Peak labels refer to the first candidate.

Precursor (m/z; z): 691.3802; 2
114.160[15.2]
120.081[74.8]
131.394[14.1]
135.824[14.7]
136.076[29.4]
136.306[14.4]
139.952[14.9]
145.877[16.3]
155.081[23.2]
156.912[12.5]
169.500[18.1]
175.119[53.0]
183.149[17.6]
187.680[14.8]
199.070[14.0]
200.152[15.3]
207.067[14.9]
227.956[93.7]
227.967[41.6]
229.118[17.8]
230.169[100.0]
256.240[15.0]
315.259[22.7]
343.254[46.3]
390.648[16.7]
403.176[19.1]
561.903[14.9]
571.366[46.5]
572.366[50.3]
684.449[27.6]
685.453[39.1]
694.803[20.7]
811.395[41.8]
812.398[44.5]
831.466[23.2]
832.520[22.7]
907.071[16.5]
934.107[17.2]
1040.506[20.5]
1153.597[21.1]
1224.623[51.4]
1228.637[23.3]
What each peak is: {"175.119": "y(1) +R", "811.395": "y(6)", "343.254": "b(1) +[TMT6plex]-L", "571.366": "b(3) +ID", "684.449": "b(4) +I", "403.176": "y(3)-NH3", "315.259": "a(1)", "120.081": "immonium F", "230.169": "intact tag"}
Best candidate: [TMT6plex]-LIDIFMNMR [95%]
Elemental formula: C59[13C]4H105N14[15N]O15S2; Precursor error: -0.1 ppm; Cleavages seen: 4 of 8; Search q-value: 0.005; From protein: Phenoloxidase 2 (PPO2, Q9V521); Position in protein: 95-103; Neutral mass: 1380.746 Da; Order not shown by the fragments: I2-D3, F5-M8

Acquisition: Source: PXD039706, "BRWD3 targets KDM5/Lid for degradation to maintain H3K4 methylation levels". The sample is from Drosophila melanogaster. Experimental condition: material: embryos; time: 18-24 h after egg laying; extract: anti-HA immunoprecipitation; mixed conditions: BRWD3-HA IP and Oregon-R control IP, 3 replicates each. The protease used was trypsin. The measurements used Orbitrap Fusion as the mass spectrometer and HCD for fragmentation.